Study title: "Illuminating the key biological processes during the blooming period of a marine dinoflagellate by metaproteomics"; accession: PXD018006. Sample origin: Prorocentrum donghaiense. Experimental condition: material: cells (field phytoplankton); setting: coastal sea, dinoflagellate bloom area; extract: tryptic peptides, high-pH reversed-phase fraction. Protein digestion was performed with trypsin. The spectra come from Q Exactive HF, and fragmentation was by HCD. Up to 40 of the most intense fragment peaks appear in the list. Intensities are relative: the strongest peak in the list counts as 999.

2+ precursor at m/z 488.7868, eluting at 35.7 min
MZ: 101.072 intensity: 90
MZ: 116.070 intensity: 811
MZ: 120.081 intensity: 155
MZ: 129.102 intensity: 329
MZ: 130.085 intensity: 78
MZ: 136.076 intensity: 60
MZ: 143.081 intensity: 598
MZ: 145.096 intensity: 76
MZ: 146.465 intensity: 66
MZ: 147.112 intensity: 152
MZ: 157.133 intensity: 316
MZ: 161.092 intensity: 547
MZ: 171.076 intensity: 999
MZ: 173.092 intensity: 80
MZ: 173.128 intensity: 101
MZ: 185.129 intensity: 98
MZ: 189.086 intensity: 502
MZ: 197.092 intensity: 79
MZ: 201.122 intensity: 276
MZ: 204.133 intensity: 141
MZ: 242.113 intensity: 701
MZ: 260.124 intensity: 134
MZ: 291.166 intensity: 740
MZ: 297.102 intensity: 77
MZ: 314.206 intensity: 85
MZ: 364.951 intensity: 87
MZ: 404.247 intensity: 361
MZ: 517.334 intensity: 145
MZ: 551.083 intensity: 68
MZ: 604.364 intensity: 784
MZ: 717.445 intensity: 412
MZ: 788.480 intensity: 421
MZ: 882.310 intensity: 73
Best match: STALSILSGK
Reliability: secure
Next best: nothing close
Modifications: none; Calculated mass: 975.5601 Da; Precursor mass error: -1.0 ppm; Intensity explained: 78%; Cleavages seen: 8 of 9; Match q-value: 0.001; Precursor neutral mass: 975.559 Da
What each peak is:
| m/z | ion |
|---|---|
| 129.102 | y1-H2O |
| 130.085 | y1-NH3 |
| 145.096 | int. TA-CO |
| 147.112 | y1 |
| 157.133 | int. AL-CO |
| 161.092 | a2 |
| 171.076 | b2-H2O |
| 173.092 | int. TA |
| 173.128 | int. LS-CO |
| 185.129 | int. AL |
| 189.086 | b2 |
| 201.122 | int. LS |
| 204.133 | y2 |
| 242.113 | b3-H2O |
| 260.124 | b3 |
| 291.166 | y3 |
| 314.206 | int. LSI |
| 404.247 | y4 |
| 517.334 | y5 |
| 604.364 | y6 |
| 717.445 | y7 |
| 788.480 | y8 |